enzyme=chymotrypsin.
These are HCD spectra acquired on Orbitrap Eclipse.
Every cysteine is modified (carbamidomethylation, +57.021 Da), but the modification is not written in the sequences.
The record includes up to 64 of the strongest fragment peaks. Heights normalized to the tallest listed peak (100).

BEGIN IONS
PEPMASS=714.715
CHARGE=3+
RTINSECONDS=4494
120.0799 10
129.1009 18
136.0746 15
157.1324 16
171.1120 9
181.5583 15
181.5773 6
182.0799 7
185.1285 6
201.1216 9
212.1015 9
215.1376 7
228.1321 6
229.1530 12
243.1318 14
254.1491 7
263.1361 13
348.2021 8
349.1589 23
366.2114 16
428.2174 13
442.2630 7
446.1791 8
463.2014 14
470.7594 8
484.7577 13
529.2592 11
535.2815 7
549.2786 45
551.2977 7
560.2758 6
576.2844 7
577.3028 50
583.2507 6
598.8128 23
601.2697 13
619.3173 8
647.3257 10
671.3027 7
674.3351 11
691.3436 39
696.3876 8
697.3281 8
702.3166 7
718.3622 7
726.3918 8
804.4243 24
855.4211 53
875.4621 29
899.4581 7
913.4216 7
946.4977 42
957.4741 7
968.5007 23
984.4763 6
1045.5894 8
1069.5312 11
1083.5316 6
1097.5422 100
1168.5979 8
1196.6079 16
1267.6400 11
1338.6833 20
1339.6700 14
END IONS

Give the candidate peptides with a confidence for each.
ALQREQELEVAAINPNHPL - high

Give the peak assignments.
229.15 = y2, 366.21 = y3, 577.30 = y5, 691.34 = y6, 804.42 = y7, 875.46 = y8, 946.50 = y9, 1045.59 = y10, 185.13 = b2, 726.39 = b6, 855.42 = b7, 428.22 = b7++, 968.50 = b8, 484.76 = b8++, 1097.54 = b9, 549.28 = b9++, 1196.61 = b10, 598.81 = b10++, 1267.64 = b11, 1338.68 = b12, 957.47 = b17++, 560.28 = y5-NH3, 674.34 = y6-NH3, 157.13 = a2, 171.11 = VA internal, 212.10 = NP internal, 215.14 = EL-CO internal, 228.13 = IN internal, 243.13 = EL internal, 349.16 = PNH internal, 463.20 = NPNH internal

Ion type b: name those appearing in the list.
b2, b6, b7, b8, b9, b10, b11, b12 and b17.

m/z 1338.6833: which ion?
Peak m/z 1338.6833 -> b12: the first 12 residues (ALQREQELEVAA), charge 1+.

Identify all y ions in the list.
y2, y3, y5, y6, y7, y8, y9 and y10.